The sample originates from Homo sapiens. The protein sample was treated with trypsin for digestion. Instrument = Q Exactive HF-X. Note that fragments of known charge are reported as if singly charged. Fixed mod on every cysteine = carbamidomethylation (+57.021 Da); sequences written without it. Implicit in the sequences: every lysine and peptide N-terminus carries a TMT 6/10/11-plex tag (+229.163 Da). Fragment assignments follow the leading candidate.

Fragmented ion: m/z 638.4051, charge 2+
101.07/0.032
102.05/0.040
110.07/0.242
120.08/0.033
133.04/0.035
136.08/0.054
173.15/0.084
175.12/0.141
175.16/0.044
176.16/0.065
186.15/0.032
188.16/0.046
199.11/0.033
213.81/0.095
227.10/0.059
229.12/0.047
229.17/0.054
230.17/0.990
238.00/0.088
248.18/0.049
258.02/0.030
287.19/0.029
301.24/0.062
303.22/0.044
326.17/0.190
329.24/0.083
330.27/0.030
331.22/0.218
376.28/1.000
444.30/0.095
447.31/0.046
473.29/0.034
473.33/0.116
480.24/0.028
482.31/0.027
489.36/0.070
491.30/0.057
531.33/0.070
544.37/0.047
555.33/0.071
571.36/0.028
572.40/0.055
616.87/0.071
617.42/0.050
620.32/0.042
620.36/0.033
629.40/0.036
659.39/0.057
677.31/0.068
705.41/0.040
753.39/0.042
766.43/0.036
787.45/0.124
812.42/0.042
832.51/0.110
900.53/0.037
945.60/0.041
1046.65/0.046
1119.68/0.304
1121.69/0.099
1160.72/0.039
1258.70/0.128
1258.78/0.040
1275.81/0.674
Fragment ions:
376.28	y(1) +K
489.36	y(2) +I
617.42	y(3) +Q
832.51	y(5) +SQ
945.60	y(6) +I
331.22	b(1) +T
444.30	b(2) +I
531.33	b(3) +S
659.39	b(4) +Q
787.45	b(5) +Q
900.53	b(6) +I
303.22	a(1)
629.40	p-H2O^2
1275.81	p
101.07	imm. Q
230.17	cleaved tag
Candidate: TISQQIK (prob. 98%)
Bonds covered: 6 of 6 | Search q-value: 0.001 | Source protein: E3 ubiquitin-protein ligase UBR2 (UBR2, Q8IWV8) | Position in protein: 1249-1255 | Precursor neutral mass: 1274.796 Da | Order not shown by the fragments: none